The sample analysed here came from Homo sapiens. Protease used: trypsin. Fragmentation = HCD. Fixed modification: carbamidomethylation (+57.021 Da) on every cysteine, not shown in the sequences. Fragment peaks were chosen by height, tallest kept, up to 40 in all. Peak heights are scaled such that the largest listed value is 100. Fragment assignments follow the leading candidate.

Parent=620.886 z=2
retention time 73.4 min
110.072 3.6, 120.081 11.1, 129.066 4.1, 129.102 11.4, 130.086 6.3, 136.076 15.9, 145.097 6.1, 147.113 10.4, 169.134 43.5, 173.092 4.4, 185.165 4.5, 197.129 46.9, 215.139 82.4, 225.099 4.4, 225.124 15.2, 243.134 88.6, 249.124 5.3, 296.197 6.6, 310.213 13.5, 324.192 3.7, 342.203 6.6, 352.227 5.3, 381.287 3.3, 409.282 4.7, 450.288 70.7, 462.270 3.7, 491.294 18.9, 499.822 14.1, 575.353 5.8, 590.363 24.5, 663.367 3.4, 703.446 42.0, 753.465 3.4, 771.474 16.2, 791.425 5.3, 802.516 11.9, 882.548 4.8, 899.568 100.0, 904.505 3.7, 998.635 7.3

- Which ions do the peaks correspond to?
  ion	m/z
y1 +K	147.113
y4 +STR	491.294
y5 +V	590.363
y6 +L	703.446
y6++	352.227
y7 +V	802.516
y8 +P	899.568
y8++	450.288
y9 +V	998.635
y9++	499.822
b2 +EI	243.134
b3 +V	342.203
y1-H2O	129.102
y1-NH3	130.086
y8-NH3	882.548
b2-H2O	225.124
b3-H2O	324.192
a2	215.139
internal-VP-CO	169.134
internal-VP	197.129
internal-VPV	296.197
internal-IVP	310.213
internal-IVPV	409.282

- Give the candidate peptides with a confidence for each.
  EIVPVLVSTRK
Posterior probability: 99%

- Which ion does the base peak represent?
  mz=899.568; ion=y8; description=the last 8 residues (PVLVSTRK), charge 1+

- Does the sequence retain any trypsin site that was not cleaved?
  The enzyme failed to cut after R10, giving a count of 1.

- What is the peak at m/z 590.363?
  Ion y5 is the peak at m/z 590.363: the last 5 residues (VSTRK), charge 1+.